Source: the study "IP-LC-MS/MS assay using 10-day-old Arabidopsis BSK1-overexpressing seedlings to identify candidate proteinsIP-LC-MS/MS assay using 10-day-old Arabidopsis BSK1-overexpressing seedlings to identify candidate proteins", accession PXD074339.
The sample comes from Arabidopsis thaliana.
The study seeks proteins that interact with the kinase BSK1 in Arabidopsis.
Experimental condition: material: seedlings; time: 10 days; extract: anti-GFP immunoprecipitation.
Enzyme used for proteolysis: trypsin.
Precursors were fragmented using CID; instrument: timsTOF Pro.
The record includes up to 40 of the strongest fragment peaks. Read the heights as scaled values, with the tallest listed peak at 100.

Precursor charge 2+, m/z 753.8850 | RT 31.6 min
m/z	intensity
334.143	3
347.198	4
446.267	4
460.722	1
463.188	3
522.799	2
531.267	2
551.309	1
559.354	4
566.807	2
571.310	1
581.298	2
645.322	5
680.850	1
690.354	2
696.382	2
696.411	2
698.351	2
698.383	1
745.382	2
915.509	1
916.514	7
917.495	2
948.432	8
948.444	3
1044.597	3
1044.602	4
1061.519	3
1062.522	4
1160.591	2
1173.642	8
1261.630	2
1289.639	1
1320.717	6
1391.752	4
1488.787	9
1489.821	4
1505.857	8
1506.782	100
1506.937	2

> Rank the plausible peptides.
DAFEKYGHLVEAK
Chance of being right: 99%
Other possibilities: none close

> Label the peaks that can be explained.
347.198	y3
446.267	y4
559.354	y5
696.411	y6
1044.597	y9
522.799	y9^2+
1173.642	y10
1320.717	y11
1391.752	y12
696.382	y12^2+
334.143	b3
463.188	b4
948.432	b8
1061.519	b9
531.267	b9^2+
1160.591	b10
1289.639	b11
645.322	b11^2+
1261.630	a11
745.382	precursor-NH3^2+
1506.782	precursor

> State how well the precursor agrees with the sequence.
+2.7 ppm, based on a calculated m/z of 753.8830.

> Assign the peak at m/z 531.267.
The ion at m/z 531.267 is b9^2+, corresponding to the first 9 residues (DAFEKYGHL), charge 2+.

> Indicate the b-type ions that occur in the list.
b3, b4, b8, b9, b10 and b11.

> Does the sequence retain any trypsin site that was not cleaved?
It contains 1, located after K5.